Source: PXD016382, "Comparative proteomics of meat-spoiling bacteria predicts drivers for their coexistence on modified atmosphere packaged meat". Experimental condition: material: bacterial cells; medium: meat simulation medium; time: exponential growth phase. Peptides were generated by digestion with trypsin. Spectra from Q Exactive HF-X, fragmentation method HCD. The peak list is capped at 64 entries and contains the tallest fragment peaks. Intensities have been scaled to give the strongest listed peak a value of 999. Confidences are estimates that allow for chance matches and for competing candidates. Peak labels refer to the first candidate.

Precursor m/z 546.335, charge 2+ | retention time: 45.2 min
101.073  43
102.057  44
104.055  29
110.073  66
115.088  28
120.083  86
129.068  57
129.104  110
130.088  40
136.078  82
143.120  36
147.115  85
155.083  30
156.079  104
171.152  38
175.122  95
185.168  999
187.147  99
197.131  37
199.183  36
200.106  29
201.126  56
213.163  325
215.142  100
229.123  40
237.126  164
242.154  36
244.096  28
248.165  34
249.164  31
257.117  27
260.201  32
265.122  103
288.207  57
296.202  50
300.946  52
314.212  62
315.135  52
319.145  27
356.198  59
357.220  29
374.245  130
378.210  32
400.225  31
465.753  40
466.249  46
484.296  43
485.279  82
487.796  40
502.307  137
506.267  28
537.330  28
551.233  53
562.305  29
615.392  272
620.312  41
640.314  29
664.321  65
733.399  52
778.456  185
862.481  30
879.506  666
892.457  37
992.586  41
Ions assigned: y1 +K 147.115; y2 +L 260.201; y3 +N 374.245; y4 +Q 502.307; y5 +I 615.392; y6 +Y 778.456; y7 +T 879.506; y8 +I 992.586; b2 +VI 213.163; b3 +T 314.212; y1-H2O 129.104; y1-NH3 130.088; y3-NH3 357.220; y4-H2O 484.296; y4-NH3 485.279; y7-NH3 862.481; y8-H2O^2+ 487.796; b3-H2O 296.202; a2 185.168; p-H2O^2+ 537.330; int. IT-CO 187.147; int. IT-H2O 197.131; int. IT 215.142; int. TY-CO 237.126; int. IQ 242.154; int. TY 265.122; int. IQN 356.198; int. ITY 378.210; int. TYIQ 506.267; Imm-Q 101.073; Imm-Y 136.078
Best match: VITYIQNLK 99%
Modifications: none; Formula: C51H86N12O14; Intensity explained: 74%; Bond coverage: 8 of 8; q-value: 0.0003; Measured neutral mass: 1090.655 Da